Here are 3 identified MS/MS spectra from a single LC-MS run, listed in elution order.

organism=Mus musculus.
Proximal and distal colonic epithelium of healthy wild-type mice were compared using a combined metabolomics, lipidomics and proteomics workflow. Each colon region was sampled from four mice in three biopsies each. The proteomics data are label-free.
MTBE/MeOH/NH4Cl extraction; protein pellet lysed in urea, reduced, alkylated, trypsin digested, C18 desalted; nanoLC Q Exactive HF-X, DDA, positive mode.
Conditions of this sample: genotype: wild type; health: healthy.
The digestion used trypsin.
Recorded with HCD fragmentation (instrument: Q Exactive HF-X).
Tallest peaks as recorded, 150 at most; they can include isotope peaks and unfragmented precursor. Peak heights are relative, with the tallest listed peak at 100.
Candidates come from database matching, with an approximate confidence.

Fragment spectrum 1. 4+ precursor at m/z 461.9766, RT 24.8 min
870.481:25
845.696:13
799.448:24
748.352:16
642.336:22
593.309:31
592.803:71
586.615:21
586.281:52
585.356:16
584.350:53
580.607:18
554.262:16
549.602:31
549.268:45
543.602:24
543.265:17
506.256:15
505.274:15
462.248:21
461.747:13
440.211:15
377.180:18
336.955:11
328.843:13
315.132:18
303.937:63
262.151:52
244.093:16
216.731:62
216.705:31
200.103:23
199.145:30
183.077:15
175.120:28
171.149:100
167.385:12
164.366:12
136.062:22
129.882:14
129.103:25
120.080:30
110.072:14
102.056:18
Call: AQEANRLNAENEKDSR
ID confidence: 0.90
Other possibilities: none
Mass error: +0.0 ppm
Protein match: Autophagy-related protein 16-1 (Atg16l1, Q8C0J2)
Explained peaks: Imm-E 102.056, y1 175.120, b2-NH3 183.077, b2 200.103, y2 262.151, internal-EAN 315.132, y3 377.180, y4 505.274, y13(3+) 506.256, b10(2+) 549.268, y6 748.352

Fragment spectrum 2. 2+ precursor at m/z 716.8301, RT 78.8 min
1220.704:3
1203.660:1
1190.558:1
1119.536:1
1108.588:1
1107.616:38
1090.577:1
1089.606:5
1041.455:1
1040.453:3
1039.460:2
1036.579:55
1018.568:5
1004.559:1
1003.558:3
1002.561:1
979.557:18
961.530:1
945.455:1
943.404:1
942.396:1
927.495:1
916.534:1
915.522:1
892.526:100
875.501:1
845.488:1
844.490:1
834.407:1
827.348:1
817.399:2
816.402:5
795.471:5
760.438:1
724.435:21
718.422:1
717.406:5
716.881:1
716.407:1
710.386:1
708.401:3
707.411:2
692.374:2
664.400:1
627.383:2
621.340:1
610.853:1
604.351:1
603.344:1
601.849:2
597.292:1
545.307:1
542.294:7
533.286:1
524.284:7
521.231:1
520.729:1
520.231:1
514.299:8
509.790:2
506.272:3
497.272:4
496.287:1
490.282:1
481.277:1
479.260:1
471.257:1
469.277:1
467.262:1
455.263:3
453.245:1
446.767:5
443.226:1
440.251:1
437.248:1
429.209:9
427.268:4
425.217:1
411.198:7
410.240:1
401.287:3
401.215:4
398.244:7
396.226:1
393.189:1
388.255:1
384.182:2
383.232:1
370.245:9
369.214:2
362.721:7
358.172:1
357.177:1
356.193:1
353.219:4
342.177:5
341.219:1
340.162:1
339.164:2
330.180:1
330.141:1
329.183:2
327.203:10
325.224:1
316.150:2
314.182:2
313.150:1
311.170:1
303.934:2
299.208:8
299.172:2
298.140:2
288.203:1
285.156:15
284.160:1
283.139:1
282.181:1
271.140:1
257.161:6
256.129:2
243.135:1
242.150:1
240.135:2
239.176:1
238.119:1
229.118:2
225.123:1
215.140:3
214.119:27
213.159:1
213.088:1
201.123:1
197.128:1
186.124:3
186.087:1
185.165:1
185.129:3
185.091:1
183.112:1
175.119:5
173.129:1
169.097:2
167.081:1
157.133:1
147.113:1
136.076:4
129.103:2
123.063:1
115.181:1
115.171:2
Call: ELNMEPADLMNR
ID confidence: 0.90
Other possibilities: none
Mass error: -2.1 ppm
Protein match: cGMP-specific 3',5'-cyclic phosphodiesterase (Pde5a, Q8CG03)
Explained peaks: y1 175.119, a2 215.140, b2-H2O 225.123, b2 243.135, a3 329.183, b3-H2O 339.164, b3 357.177, y4 533.286, y7 816.402, y7+i 817.399, y8 945.455
Another precursor seems to contribute: GGVIAGSPAPPELIR (2+, m/z 717.41): b3 214.119, y2 288.203, b4 327.203, y3 401.287, b6 455.263, b7 542.294, y5 627.383, b9 710.386, y6 724.435, y7 795.471, y8 892.526, y9 979.557, y10 1036.579, y11 1107.616, y12 1220.704

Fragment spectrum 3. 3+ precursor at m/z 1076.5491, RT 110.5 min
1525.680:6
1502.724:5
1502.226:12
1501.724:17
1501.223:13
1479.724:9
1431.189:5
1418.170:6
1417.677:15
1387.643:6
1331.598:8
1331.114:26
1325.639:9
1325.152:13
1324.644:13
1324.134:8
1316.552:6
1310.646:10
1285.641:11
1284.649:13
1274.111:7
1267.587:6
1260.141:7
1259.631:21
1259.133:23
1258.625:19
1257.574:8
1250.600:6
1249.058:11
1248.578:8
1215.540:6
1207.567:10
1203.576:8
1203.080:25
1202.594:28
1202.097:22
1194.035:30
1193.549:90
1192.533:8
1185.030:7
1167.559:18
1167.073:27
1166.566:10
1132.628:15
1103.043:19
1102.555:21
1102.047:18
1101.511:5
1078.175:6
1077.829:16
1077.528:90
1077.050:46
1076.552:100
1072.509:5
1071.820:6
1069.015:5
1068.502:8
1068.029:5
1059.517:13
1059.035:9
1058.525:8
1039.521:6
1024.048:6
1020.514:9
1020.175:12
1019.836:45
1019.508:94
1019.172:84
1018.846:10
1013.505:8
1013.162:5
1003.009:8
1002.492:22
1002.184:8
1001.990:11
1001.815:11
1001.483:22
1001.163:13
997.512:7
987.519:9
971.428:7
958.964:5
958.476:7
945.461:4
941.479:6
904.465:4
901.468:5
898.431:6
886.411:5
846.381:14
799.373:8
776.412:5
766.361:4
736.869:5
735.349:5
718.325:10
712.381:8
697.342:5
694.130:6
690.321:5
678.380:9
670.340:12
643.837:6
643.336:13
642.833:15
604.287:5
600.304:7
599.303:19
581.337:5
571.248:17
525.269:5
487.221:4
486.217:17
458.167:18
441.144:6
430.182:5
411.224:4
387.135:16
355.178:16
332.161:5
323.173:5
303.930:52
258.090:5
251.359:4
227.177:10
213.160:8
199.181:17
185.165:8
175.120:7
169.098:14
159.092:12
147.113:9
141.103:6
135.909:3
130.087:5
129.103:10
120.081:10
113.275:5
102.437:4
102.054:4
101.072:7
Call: ILPAWMLAESLSDQSLSTPAEGGDKDVIQR
ID confidence: 0.90
Other possibilities: none
Mass error: +2.3 ppm
Protein match: Aprataxin and PNK-like factor (Aplf, Q9D842)
Explained peaks: Imm-Q 101.072, Imm-E 102.054, Imm-W 159.092, y1 175.120, a2 199.181, b2 227.177, internal-PAW 355.178, internal-PAWM 486.217, internal-PAWM+i 487.221, b5 581.337, internal-PAWML 599.303, internal-PAWML+i 600.304, y12(2+) 642.833, y12(2+)+i 643.336, y12(2+)+2i 643.837, internal-PAWMLA 670.340, b6 712.381, y14(2+) 736.869, y18(2+) 958.476, y9 987.519, y20(2+) 1058.525, y20(2+)+i 1059.035, y21(2+) 1102.047, y21(2+)+i 1102.555, y22(2+) 1166.566, y22(2+)+i 1167.073, y23-NH3(2+) 1193.549, y23(2+) 1202.097, y23(2+)+i 1202.594, y24(2+) 1258.625, y24(2+)+i 1259.133, y24(2+)+2i 1259.631, y24(2+)+3i 1260.141, y12 1284.649, y12+i 1285.641, y25(2+) 1324.134, y25(2+)+i 1324.644, y25(2+)+2i 1325.152, y28(2+) 1501.223, y28(2+)+i 1501.724, y28(2+)+2i 1502.226, y28(2+)+3i 1502.724